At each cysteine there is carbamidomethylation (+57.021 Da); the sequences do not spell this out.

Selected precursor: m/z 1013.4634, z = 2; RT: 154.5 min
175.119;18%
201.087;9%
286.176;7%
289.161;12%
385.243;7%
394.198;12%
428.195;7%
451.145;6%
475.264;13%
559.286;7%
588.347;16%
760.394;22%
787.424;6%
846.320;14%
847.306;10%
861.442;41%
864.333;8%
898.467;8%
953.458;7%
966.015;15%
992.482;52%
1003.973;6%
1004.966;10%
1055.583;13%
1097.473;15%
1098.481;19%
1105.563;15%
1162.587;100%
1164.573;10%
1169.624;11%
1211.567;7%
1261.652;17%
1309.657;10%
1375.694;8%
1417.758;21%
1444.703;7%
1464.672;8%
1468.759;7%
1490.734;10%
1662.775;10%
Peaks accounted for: 175.119 y1 +R, 289.161 y2 +N, 475.264 y4 +SV, 588.347 y5 +L, 760.394 y7 +GD, 861.442 y8 +T, 992.482 y9 +M, 1105.563 y10 +L, 1162.587 y11 +G, 1261.652 y12 +V, 1375.694 y13 +N, 1490.734 y14 +D, 1662.775 y16 +GD, 201.087 b2 +EA, 864.333 b8, 846.320 b8-H2O, 847.306 b8-NH3, 451.145 int(YGDD)
What it could be: {"EAYGDDNVGLMTGDLSVNR": 0.99}
Chemical formula: C83H132N24O33S; Calculated monoisotopic mass: 2024.9109 Da; Precursor error: +0.6 ppm; Matched intensity: 63%; Cleavages seen: 14 of 18; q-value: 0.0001; Measured neutral mass: 2024.912 Da; Stretches of unproven order: E1-A2, G4-D5, G13-D14, S16-V17

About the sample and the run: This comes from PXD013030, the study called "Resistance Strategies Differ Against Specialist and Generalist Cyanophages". The sample: organism: Synechococcus; treatment: uninfected. The digestion used trypsin. Setup: Q Exactive, HCD.